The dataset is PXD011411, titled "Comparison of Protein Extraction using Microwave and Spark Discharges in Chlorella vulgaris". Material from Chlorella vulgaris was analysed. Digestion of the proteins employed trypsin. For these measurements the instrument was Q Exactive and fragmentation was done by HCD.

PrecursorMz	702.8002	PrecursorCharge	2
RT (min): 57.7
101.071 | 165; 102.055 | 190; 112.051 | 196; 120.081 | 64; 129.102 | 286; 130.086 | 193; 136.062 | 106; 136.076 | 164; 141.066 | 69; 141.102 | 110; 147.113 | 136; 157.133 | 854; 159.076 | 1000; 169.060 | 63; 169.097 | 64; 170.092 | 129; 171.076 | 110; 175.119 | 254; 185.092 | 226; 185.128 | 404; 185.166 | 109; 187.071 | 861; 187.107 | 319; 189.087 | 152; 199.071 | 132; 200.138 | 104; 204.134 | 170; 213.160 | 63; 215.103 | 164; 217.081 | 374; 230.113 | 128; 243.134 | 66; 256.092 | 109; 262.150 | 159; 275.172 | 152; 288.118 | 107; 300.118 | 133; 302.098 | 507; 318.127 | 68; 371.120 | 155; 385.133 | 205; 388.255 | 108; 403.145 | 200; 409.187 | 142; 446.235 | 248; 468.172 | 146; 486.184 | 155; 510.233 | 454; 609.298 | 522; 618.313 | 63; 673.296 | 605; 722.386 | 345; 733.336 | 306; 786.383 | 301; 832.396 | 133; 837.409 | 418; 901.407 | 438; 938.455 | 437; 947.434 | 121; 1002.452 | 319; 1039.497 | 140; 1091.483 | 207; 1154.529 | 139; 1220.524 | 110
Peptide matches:
  DADTTDLYTM[Oxidation]SR (prob. 0.99)
Error: -1.2 ppm | Explained intensity: 55% | Bonds covered: 10 of 11 | Source protein: Dihydrolipoamide acetyltransferase component of pyruvate dehydrogenase complex (D9Q98_007147, A0A9D4TJK7) | Precursor neutral mass: 1403.586 Da
Interpreted peaks:
a2: 159.076
b2: 187.071
y5: 673.296
y5-CH4SO: 609.298
b3: 302.098
y4: 510.233
y7: 901.407
y8-CH4SO: 938.455
y7-CH4SO: 837.409
y6-CH4SO: 722.386
y8: 1002.452
y6: 786.383
y1: 175.119
y4-CH4SO: 446.235
b4-H2O: 385.133
b4: 403.145
imm(Y): 136.076
y2: 262.150
b5-H2O: 486.184
y3: 409.187
y10-CH4SO: 1154.529
internal-DTT-H2O: 300.118
internal-ADT: 288.118
internal-DTT: 318.127
b2-H2O: 169.060